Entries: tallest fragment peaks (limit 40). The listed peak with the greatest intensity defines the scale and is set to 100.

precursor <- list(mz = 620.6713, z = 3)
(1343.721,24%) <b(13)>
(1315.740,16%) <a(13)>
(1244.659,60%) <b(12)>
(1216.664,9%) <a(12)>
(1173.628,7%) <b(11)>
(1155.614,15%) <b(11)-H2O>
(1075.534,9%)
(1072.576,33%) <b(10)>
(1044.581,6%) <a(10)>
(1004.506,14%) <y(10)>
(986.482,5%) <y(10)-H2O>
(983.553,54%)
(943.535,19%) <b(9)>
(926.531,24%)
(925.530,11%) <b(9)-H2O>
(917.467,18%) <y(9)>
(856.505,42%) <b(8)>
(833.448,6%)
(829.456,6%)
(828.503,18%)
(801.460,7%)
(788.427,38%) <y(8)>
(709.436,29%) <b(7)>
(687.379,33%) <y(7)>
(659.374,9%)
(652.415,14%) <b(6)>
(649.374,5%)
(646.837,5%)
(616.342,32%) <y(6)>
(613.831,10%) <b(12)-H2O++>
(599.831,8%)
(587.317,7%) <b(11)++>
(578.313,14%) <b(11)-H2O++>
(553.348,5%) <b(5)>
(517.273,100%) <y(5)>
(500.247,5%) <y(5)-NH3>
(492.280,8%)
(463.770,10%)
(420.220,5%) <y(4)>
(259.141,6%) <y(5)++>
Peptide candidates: {"VRLPSVGFSETAVPGSTR": 0.99}
Mods: none
Molecular formula: C81H134N24O26
Monoisotopic mass: 1858.9901 Da
Matched intensity: 77%
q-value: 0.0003
Observed mass: 1858.992 Da

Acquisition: Sample source (organism): Mus musculus. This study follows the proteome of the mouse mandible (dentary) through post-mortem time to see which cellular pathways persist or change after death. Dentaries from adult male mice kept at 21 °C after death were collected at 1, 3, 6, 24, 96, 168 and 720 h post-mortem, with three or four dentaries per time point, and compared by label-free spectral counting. Recorded for this sample: strain: CBB6F1; material: mandible (dentary); genotype: wild type; treatment: post-mortem at 21 °C; time: 24 h post-mortem. The peptides result from digestion with trypsin. Mass spectrometer: Q Exactive.